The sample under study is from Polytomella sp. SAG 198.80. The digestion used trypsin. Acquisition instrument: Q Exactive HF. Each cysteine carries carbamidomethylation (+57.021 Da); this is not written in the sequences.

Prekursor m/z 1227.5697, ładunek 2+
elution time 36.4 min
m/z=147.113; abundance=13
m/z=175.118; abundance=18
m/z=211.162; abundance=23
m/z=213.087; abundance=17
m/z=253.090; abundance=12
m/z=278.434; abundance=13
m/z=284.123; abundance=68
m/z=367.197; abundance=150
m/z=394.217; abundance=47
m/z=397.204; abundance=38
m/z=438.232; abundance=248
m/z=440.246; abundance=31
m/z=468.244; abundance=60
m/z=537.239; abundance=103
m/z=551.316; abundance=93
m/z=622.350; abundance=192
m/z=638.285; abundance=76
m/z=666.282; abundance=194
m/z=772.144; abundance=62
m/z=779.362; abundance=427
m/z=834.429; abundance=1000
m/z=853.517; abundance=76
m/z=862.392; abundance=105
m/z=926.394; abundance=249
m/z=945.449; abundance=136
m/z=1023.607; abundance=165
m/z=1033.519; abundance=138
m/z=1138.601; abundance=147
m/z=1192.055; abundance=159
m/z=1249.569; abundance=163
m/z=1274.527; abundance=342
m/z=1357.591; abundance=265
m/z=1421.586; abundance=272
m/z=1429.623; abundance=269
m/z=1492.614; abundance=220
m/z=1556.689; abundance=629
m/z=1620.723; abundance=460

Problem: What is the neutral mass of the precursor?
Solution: That works out to 2453.125 Da: (m/z − 1.00728) × 2.

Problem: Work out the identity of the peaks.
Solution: 147.113: y1, 367.197: y3, 438.232: y4, 551.316: y5, 622.350: y6, 834.429: y8, 1033.519: y10, 537.239: b5, 666.282: b6, 779.362: b7, 926.394: b8, 1274.527: b11, 1421.586: b12, 1620.723: b14, 945.449: y9-NH3, 638.285: a6, 213.087: internal-PD, 253.090: internal-HD, 284.123: internal-PDA, 397.204: internal-PDAL, 468.244: internal-PDALA

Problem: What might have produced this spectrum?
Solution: VANHDELM[+15.9949]SNFFAQPDALAYGK (prob. 0.99)

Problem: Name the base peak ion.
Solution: Peak at m/z 834.429, assigned y8: the last 8 residues (PDALAYGK), charge 1+.

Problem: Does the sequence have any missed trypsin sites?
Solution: Missed cleavages: none.

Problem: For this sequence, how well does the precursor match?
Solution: The error is -3.0 ppm relative to the theoretical m/z of 1227.5734.